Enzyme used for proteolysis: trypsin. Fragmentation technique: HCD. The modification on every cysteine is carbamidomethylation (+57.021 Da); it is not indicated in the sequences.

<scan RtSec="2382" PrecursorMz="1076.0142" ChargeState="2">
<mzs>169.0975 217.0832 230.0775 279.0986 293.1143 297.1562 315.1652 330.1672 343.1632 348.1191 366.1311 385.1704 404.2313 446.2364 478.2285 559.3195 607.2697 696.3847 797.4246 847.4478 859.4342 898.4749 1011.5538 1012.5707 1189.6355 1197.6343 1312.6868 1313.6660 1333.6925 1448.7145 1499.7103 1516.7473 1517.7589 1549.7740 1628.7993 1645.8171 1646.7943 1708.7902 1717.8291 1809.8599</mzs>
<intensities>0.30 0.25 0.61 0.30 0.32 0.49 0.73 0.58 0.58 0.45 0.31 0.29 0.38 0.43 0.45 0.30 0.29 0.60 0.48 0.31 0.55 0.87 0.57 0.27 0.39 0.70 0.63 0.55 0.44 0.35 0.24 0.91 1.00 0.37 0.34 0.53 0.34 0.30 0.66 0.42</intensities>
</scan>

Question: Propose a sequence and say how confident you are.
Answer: GDGLYEGFDWLTTHLNNAK
Confidence in the match: near certain, 99%

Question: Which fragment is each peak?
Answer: 230.0775 = b3; 293.1143 = int YE; 315.1652 = y3-NH3; 343.1632 = b4; 446.2364 = y4; 559.3195 = y5; 696.3847 = y6; 797.4246 = y7; 898.4749 = y8; 1011.5538 = y9; 1197.6343 = y10; 1312.6868 = y11; 1499.7103 = y13-NH3; 1516.7473 = y13; 1517.7589 = y13 M+1; 1628.7993 = y14-NH3; 1645.8171 = y14

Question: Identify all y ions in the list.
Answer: y4, y5, y6, y7, y8, y9, y10, y11, y13 and y14.